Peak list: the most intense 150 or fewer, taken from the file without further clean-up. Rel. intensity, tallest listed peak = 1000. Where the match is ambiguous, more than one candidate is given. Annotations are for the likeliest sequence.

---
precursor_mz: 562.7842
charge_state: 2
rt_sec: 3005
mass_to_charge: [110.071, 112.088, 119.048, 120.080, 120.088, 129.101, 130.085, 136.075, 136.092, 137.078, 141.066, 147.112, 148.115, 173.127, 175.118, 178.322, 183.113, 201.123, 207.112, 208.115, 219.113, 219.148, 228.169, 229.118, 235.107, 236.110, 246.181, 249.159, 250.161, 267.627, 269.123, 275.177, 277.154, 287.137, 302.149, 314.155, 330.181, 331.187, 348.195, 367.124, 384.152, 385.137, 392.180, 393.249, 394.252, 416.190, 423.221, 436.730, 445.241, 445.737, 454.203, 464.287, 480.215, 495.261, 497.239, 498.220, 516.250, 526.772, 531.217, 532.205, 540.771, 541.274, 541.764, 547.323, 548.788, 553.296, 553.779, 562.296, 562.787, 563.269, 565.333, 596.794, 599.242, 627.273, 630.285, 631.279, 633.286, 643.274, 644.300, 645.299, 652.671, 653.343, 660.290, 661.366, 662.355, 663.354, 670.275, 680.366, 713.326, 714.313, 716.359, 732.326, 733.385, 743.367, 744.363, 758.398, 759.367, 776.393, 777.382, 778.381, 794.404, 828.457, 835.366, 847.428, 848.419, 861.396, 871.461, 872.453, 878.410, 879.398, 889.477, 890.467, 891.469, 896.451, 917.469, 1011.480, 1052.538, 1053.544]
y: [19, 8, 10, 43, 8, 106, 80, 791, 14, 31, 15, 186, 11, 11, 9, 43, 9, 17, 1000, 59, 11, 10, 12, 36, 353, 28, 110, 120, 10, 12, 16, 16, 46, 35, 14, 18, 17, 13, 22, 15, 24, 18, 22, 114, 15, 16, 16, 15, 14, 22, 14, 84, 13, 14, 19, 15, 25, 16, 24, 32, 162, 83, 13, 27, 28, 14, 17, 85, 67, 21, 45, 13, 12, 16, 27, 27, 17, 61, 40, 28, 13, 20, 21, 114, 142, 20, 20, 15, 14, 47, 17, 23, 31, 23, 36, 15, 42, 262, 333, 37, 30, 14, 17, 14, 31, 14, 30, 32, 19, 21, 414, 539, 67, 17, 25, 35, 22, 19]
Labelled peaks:
imm(F)	120.080
y1-H2O	129.101
y1-NH3	130.085
imm(Y)	136.075
imm(Y) M+1	137.078
y1	147.112
y1 M+1	148.115
int LD-CO	201.123
a2	207.112
a2 M+1	208.115
int AF	219.113
int LD	229.118
b2	235.107
b2 M+1	236.110
y2	246.181
int YL-CO	249.159
int YL-CO M+1	250.161
int YL	277.154
b3-H2O	330.181
b3	348.195
int DN[Ammonia-loss]TA	385.137
int YLD	392.180
y3	393.249
y3 M+1	394.252
y8-H2O(2+)	436.730
y8(2+)	445.737
y4	464.287
y5-H2O	547.323
precursor-H2O(2+)	553.779
precursor(2+)	562.787
y5	565.333
b6-H2O	643.274
y6	662.355
y6 M+1	663.354
b7-H2O	714.313
b7	732.326
y7-H2O	759.367
y7	777.382
y7 M+1	778.381
b8-H2O	861.396
y8-H2O	872.453
b8	879.398
y8	890.467
y8 M+1	891.469
Assignment: AYLDN[Ammonia-loss]TAFVK (75%); something unlisted (25%)

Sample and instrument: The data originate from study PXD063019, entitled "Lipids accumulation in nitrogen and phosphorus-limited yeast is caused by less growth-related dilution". The study's record names Yarrowia lipolytica and Rhodotorula toruloides. Sample details: strain: IFO0880; material: cells; method: label-free data-dependent acquisition, Orbitrap Fusion Lumos. The digesting enzyme was trypsin. The experiment used HCD for fragmentation.